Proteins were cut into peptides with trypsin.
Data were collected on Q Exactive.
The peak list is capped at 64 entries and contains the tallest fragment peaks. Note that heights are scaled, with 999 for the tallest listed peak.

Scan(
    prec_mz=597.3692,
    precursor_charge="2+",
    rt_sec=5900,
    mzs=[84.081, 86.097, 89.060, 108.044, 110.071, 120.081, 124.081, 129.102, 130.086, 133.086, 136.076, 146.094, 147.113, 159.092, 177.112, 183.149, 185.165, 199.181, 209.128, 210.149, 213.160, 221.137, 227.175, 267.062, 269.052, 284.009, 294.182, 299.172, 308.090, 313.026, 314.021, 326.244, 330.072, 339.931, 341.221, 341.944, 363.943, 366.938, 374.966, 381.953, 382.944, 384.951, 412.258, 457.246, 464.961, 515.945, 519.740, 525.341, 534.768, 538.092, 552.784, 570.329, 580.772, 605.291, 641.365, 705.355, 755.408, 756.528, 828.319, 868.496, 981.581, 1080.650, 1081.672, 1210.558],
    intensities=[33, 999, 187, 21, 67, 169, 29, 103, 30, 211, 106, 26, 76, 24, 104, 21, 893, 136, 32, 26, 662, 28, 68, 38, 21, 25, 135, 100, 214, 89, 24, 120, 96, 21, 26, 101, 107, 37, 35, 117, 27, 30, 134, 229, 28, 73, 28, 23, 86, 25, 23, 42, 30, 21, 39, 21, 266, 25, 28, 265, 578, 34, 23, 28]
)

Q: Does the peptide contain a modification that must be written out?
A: None.

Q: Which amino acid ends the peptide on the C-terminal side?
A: Lysine, i.e. K.

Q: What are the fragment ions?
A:
147.113 y1 +K
294.182 y2 +F
457.246 y3 +Y
570.329 y4 +I
641.365 y5 +A
755.408 y6 +N
868.496 y7 +L
981.581 y8 +L
1080.650 y9 +V
213.160 b2 +LV
326.244 b3 +L
129.102 y1-H2O
130.086 y1-NH3
185.165 a2
199.181 int. LL-CO
227.175 int. LL
299.172 int. LNA
341.221 int. LLN
412.258 int. LLNA
84.081 immonium K-NH3
86.097 immonium L/I
120.081 immonium F
136.076 immonium Y

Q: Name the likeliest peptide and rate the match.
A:
  LVLLNAIYFK | 99%